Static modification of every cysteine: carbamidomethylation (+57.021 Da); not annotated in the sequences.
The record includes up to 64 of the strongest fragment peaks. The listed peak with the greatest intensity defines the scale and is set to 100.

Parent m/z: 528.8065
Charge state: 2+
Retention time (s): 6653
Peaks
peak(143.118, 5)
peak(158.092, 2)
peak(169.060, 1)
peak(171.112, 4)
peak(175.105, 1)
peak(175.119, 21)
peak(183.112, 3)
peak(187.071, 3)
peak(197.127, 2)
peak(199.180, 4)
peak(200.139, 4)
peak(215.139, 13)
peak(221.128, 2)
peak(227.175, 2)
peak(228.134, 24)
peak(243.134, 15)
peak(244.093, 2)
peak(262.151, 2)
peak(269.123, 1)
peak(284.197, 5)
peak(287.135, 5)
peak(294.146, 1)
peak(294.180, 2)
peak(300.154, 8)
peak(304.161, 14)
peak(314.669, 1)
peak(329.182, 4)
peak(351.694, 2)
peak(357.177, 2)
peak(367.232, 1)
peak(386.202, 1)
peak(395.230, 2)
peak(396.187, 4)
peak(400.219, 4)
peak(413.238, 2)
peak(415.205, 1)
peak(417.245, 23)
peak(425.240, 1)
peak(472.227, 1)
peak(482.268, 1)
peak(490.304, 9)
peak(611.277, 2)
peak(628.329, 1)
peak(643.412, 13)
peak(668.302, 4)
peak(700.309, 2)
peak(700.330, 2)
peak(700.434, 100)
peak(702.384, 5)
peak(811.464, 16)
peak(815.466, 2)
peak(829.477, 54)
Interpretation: GGLEGLLIER (99%)
Mods: none; Calculated mass: 1055.5975 Da; Precursor error: +0.9 ppm; Intensity explained: 87%; Backbone bonds with an ion: 6 of 9; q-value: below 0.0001; Protein match: Rhodanese domain-containing protein (Bd0460, Q6MQK6); Location: 100-109; Taxon: Bdellovibrio bacteriovorus; Order taken from the database: G1-L3
Marked peaks: 175.119 is y1 +R; 304.161 is y2 +E; 417.245 is y3 +I; 643.412 is y5 +LL; 700.434 is y6 +G; 829.477 is y7 +E; 228.134 is b3 +GGL; 357.177 is b4 +E; 158.092 is y1-NH3; 287.135 is y2-NH3; 400.219 is y3-NH3; 811.464 is y7-H2O; 396.187 is b5-H2O; 200.139 is a3; 329.182 is a4; 143.118 is int GL-CO; 169.060 is int EG-H2O; 171.112 is int GL; 187.071 is int EG; 199.180 is int LL-CO; 215.139 is int LE-CO; 227.175 is int LL; 243.134 is int LE; 284.197 is int GLL; 300.154 is int GLE; 413.238 is int LEGL

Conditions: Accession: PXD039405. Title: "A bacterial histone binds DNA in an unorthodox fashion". The digesting enzyme was trypsin. The technique used to fragment the peptides was HCD.